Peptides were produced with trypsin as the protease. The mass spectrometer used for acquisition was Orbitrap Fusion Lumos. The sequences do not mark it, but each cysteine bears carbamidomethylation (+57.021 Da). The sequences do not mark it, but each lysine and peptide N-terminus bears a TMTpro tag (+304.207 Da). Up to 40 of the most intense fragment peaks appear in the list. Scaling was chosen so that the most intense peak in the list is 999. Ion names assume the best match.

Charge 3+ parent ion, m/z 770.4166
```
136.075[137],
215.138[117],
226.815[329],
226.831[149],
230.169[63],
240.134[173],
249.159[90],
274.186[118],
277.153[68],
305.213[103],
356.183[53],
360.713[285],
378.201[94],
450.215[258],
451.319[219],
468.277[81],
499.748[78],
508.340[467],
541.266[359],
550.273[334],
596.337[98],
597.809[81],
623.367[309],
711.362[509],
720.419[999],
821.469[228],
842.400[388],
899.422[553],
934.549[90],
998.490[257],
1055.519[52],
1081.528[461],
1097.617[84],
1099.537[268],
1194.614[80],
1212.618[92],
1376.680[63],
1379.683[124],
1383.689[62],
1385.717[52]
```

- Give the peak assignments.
  720.419 is y4 | 899.422 is b5 | 711.362 is b3 | 508.340 is y2 | 1081.528 is b7-H2O | 842.400 is b4 | 623.367 is y3 | 360.713 is y4++ | 1099.537 is b7 | 998.490 is b6 | 821.469 is y5 | 451.319 is y1 | 136.075 is imm Y | 215.138 is TI internal | 305.213 is intact tag | 596.337 is b2 | 378.201 is TIY internal | 1212.618 is b8 | 249.159 is IY-CO internal | 934.549 is y6 | 1097.617 is y7 | 468.277 is b1 | 1194.614 is b8-H2O | 277.153 is IY internal

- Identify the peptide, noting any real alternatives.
  YQDMGVTIYLTPDGK
Estimated confidence: 0.99

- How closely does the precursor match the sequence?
  Error in ppm: +0.4 (calculated m/z 770.4163).

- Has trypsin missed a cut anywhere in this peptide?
  No.